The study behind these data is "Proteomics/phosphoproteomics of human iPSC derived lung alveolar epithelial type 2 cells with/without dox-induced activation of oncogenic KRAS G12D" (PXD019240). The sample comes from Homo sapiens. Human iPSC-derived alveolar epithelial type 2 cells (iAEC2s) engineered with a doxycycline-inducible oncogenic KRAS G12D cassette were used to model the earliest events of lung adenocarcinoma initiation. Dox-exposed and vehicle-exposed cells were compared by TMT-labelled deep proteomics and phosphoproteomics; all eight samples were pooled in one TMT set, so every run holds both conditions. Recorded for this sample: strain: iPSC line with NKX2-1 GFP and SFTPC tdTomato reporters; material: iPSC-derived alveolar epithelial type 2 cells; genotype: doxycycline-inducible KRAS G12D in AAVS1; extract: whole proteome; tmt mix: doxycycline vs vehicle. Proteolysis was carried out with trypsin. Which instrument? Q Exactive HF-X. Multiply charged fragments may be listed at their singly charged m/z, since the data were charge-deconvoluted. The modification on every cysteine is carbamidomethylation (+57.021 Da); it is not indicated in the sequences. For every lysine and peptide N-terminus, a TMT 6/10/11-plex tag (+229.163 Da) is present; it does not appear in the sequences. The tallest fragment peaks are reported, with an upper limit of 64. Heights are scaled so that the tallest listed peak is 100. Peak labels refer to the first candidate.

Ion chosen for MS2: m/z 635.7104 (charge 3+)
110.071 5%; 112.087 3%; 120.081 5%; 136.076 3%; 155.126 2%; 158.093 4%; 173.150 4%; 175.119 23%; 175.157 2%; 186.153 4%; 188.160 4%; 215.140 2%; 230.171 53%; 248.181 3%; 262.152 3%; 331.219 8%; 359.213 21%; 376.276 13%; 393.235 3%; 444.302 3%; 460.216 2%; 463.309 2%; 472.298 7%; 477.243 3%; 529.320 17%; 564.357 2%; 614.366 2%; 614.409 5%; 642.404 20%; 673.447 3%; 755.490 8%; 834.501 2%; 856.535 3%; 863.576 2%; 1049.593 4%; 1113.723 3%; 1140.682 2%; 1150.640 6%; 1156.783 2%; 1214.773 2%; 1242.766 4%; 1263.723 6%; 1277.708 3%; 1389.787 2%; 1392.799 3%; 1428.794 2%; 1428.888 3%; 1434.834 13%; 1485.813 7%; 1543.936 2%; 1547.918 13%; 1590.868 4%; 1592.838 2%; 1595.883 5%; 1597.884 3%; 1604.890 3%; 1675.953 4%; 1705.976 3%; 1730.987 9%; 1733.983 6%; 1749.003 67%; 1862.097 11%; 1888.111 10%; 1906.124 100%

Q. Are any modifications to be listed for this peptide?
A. Negative.

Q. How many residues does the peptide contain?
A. Residue count: 13.

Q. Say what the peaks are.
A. whole tag = 230.171 | y1 = 175.119 | b1 = 359.213 | b4 = 642.404 | b3 = 529.320 | a1 = 331.219 | b5 = 755.490 | b2 = 472.298 | y8 = 1150.640 | y9 = 1263.723 | a4 = 614.409 | y7 = 1049.593 | y1-NH3 = 158.093 | Imm-R-NH3 = 112.087 | b6 = 856.535 | b9 = 1428.888 | y2 = 262.152 | y4 = 477.243 | a2 = 444.302 | y5 = 834.501 | y4-NH3 = 460.216

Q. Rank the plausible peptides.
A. EIGILTTNKNTSR (prob. 99%)

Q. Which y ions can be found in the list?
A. y1, y2, y4, y5, y7, y8 and y9.

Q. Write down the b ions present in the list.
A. b1, b2, b3, b4, b5, b6 and b9.

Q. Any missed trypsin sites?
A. Uncut after K9; total 1.

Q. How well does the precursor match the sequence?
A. The deviation from the calculated m/z of 635.7105 is -0.2 ppm.